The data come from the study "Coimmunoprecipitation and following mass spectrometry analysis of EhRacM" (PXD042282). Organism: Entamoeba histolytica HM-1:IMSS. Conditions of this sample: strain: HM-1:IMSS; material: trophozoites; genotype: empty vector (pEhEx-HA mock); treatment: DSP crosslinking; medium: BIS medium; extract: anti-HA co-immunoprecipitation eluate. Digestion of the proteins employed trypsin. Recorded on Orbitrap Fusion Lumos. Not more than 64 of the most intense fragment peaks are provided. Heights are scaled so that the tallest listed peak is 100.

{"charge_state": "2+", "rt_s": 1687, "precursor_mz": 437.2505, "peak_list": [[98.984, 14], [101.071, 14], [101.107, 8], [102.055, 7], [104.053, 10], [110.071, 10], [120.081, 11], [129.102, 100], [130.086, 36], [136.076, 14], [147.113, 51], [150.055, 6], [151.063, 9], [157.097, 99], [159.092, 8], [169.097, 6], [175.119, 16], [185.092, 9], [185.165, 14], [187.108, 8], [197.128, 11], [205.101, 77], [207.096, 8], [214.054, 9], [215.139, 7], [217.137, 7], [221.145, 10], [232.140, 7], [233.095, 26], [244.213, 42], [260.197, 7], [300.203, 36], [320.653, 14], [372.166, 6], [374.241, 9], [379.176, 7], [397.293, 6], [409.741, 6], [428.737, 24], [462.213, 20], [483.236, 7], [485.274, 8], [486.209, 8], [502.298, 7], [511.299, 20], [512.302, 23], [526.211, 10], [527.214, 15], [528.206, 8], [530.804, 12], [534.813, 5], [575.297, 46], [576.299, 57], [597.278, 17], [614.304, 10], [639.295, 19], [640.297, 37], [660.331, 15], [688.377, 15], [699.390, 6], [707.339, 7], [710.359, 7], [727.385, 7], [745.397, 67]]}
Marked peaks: 147.113 (y1 +K) | 260.197 (y2 +I) | 374.241 (y3 +N) | 502.298 (y4 +Q) | 688.377 (y5 +W) | 745.397 (y6 +G) | 614.304 (b5) | 727.385 (b6 +I) | 129.102 (y1-H2O) | 130.086 (y1-NH3) | 485.274 (y4-NH3) | 169.097 (b2-NH3) | 483.236 (b4-NH3) | 597.278 (b5-NH3) | 710.359 (b6-NH3) | 101.107 (a1) | 699.390 (a6) | 428.737 (parent-NH3²⁺) | 372.166 (internal-GWQ) | 486.209 (internal-GWQN) | 101.071 (imm Q) | 159.092 (imm W)
Possible sequences:
1) KGWQNIK - confident, 99%
Modifications: none; Chemical formula: C40H64N12O10; Calculated monoisotopic mass: 872.4868 Da; Precursor error: -0.4 ppm; Cleavages seen: 6 of 6; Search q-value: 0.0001; Species: Entamoeba histolytica; Observed mass: 872.486 Da; Order not fixed by the main ion series: none